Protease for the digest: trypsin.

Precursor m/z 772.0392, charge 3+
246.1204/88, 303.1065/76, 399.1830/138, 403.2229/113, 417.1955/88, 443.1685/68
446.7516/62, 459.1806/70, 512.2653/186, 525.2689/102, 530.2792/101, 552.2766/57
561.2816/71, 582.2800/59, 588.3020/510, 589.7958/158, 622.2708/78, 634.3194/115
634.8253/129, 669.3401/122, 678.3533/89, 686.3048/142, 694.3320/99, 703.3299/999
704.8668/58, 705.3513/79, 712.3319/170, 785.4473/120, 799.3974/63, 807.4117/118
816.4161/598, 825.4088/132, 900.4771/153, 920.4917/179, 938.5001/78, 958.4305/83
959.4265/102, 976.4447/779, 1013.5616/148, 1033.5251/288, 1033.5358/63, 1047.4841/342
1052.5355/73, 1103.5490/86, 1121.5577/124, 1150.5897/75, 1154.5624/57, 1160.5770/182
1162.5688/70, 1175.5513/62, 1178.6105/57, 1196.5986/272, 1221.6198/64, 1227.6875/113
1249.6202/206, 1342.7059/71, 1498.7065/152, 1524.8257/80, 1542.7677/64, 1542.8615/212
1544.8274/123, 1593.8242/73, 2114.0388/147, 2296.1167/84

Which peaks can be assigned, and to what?
403.22 -> y4; 588.30 -> y6; 703.33 -> y7; 816.42 -> y8; 976.44 -> y9; 1047.48 -> y10; 1175.55 -> y12; 2114.04 -> y21; 705.35 -> y21^3; 712.33 -> b7; 825.41 -> b8; 938.50 -> b9; 1052.54 -> b10; 1196.60 -> b12; 634.32 -> b13^2; 1498.71 -> b15; 686.30 -> y7-NH3; 799.40 -> y8-NH3; 958.43 -> y9-H2O; 959.43 -> y9-NH3; 694.33 -> b7-H2O; 807.41 -> b8-H2O; 920.49 -> b9-H2O; 1121.56 -> b11-H2O; 561.28 -> b11-H2O^2; 1178.61 -> b12-H2O; 589.80 -> b12-H2O^2; 1249.62 -> b13-H2O; 634.83 -> b13^2 iso1

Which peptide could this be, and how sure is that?
EAGGFLHLINSGAAC(+57.02)LDANGQAK - 0.99